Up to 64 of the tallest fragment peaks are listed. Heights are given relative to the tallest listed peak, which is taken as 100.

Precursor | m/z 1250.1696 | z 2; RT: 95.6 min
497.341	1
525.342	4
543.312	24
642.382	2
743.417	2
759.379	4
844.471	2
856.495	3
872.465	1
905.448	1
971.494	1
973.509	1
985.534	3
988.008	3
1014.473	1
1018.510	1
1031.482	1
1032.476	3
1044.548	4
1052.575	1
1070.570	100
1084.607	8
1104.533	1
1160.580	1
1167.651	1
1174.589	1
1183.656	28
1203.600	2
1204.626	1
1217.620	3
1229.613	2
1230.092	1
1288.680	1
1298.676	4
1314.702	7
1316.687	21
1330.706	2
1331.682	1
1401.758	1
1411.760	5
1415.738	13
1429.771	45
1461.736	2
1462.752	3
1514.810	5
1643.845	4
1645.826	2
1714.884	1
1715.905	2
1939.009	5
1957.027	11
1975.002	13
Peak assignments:
m/z 497.341: a6
m/z 525.342: b6
m/z 543.312: y5
m/z 642.382: y6
m/z 743.417: y7
m/z 844.471: y8
m/z 856.495: b9
m/z 973.509: y9
m/z 985.534: b10
m/z 988.008: y18(2+)
m/z 1044.548: y19(2+)
m/z 1070.570: y10
m/z 1084.607: b11
m/z 1167.651: b12-H2O
m/z 1183.656: y11
m/z 1298.676: b13-H2O
m/z 1314.702: y12
m/z 1316.687: b13
m/z 1411.760: b14-H2O
m/z 1415.738: y13
m/z 1429.771: b14
m/z 1514.810: y14
m/z 1643.845: y15
m/z 1714.884: y16
m/z 1939.009: b19-H2O
m/z 1957.027: b19
m/z 1975.002: y18
Best candidate: AAGLVLPYAEVTMIPQ(+0.98)TTVPLEGK
Estimated confidence: 0.98
Calculated mass: 2498.3342 Da
Explained intensity: 89%
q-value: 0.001
Neutral mass: 2498.325 Da
Order not fixed by the main ion series: A1-V5, P7-Y8, P20-K24

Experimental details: Proteins were proteolysed with trypsin. Which instrument and fragmentation? LTQ Orbitrap Velos and CID.